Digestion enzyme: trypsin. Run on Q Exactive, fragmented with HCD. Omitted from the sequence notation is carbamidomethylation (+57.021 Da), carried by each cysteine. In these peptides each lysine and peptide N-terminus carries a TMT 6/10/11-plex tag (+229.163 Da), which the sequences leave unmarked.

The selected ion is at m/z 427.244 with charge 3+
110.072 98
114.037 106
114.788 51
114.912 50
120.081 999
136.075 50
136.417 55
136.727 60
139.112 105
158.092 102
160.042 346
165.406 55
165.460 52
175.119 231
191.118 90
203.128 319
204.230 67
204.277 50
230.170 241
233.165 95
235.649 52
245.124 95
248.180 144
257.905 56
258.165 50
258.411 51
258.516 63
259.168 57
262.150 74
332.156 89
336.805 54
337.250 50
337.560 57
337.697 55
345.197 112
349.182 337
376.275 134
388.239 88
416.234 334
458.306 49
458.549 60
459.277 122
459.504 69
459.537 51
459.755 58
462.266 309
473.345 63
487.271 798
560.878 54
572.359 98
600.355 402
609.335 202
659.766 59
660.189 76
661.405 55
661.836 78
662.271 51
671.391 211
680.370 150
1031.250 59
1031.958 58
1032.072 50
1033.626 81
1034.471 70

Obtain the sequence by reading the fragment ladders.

Neutral precursor mass: 1278.710 Da, from m/z 427.244 at charge 3+.

y ions in order from the C-terminus, measured from water plus a proton (19.018):
y1 175.119: +156.101 = R
y2 262.150: +87.031 = S
y3 349.182: +87.032 = S
y4 462.266: +113.084 = L/I
y5 609.335: +147.069 = F
y6 680.370: +71.035 = A
Going from the last y ion to the whole peptide (MH+): 599.35 = residues not identified by this step

b ions: N-terminus first, starting mass one proton (1.007):
b1 345.197: +344.190 = D with the terminal +229.16
b2 416.234: +71.037 = A
b3 487.271: +71.037 = A
b4 600.355: +113.084 = L/I
b5 671.391: +71.036 = A

We match the spectrum to DAALAFLSSR, calculated mass 1278.713 Da. Caveat: nothing in these steps tells L from I.

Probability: 0.99
Annotation: 120.081 (imm. F), 158.092 (y1-NH3), 175.119 (y1), 230.170 (tag ion), 245.124 (y2-NH3), 262.150 (y2), 332.156 (y3-NH3), 345.197 (b1), 349.182 (y3), 388.239 (a2), 416.234 (b2), 459.277 (a3), 459.755 (y9-NH3^2), 462.266 (y4), 487.271 (b3), 572.359 (a4), 600.355 (b4), 609.335 (y5), 671.391 (b5), 680.370 (y6)